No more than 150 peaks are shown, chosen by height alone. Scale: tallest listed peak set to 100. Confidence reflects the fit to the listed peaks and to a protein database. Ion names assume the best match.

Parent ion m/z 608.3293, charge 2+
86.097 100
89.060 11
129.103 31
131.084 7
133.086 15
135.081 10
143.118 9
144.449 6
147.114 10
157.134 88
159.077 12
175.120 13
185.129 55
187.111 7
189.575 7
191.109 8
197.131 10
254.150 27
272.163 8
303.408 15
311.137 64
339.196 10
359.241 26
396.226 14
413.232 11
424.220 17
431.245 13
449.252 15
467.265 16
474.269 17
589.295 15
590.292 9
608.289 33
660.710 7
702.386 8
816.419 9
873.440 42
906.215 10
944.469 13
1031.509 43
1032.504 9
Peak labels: imm(L/I) = 86.10 | a2 = 157.13 | int. SA = 159.08 | y1 = 175.12 | b2 = 185.13 | b3-H2O = 254.15 | b3 = 272.16 | y3 = 359.24 | y4 = 474.27 | y5 = 589.30 | y6 = 702.39 | y7 = 816.42 | y8 = 873.44 | y9 = 944.47 | y10 = 1031.51 | y10 13C = 1032.50
Call: ALSAGNIDDALR
Confidence: secure
Mods: none
Formula: C50H86N16O19
Share of listed intensity explained: 57%
Bond coverage: 9 of 11
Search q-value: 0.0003
Source protein: Stress-induced-phosphoprotein 1 (STIP1, A0ABI8AM07)
Protein positions: 14-25
Order taken from the database: A1-L2, A10-L11

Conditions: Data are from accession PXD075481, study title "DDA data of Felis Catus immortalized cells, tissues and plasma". Biological source: Felis catus. Sample conditions: material: brain tissue; health: healthy. Protease: trypsin. Data were collected with HCD fragmentation on Q Exactive HF.